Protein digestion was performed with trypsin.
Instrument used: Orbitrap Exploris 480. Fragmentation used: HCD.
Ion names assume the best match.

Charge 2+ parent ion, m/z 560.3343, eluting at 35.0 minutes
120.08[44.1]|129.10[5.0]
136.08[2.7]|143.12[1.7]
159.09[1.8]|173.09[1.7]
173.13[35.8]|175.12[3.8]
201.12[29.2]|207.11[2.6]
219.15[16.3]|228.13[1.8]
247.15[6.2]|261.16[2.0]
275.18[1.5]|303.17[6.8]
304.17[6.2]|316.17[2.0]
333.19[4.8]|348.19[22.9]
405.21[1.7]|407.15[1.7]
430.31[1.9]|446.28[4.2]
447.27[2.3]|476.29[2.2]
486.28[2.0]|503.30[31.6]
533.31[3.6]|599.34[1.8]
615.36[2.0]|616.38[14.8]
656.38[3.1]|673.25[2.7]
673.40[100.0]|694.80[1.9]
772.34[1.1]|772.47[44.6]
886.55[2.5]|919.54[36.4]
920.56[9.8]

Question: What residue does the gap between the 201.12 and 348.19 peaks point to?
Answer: The residue mass of phenylalanine (F) is 147.07, which matches the gap of 147.07.

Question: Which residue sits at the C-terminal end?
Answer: Arginine [R].

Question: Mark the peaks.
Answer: 120.08 = immonium F | 173.13 = a2 | 175.12 = y1 | 201.12 = b2 | 219.15 = internal FV-CO | 228.13 = internal GLG | 247.15 = internal FV | 261.16 = internal LF | 304.17 = internal FVG | 316.17 = y3-NH3 | 333.19 = y3 | 348.19 = b3 | 446.28 = y4 | 447.27 = b4 | 486.28 = b5-H2O | 503.30 = y5 | 616.38 = y6 | 656.38 = b7-H2O | 673.40 = y7 | 772.47 = y8 | 919.54 = y9

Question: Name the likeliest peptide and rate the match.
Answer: SLFVGLGITGR - 0.99